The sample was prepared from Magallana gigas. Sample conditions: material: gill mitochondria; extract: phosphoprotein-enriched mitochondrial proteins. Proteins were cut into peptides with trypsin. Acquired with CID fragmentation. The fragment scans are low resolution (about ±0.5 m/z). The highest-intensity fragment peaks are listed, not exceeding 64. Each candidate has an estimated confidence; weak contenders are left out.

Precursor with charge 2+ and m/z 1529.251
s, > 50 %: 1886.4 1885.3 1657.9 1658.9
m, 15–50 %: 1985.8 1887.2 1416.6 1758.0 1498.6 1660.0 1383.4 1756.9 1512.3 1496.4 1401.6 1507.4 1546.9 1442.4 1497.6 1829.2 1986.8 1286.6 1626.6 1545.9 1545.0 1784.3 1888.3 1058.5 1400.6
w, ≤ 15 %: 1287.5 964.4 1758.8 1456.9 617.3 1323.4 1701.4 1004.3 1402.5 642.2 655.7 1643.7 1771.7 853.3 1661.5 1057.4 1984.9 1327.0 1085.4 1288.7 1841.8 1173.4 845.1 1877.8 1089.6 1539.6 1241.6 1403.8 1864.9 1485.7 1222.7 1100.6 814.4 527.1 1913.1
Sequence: AYNM[Oxidation]QEYSAVGAVIEEDLSEAELIIGVK 0.90
Mods: oxidation on M4
Formula: C134H213N31O48S
Monoisotopic mass: 3056.4900 Da
Intensity explained: 42%
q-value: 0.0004
Neutral mass: 3056.487 Da
Labelled peaks: y6 642.2; b9-NH3 1057.4; y10 1058.5; b10 1173.4; y12 1286.6; y12 iso1 1287.5; b13-NH3 1383.4; b13 1400.6; y14 1545.0; y14 iso1 1545.9; y15 1657.9; y15 iso1 1658.9; y16 1756.9; y16 iso1 1758.0; b16 1771.7; y18 1885.3; y18 iso1 1886.4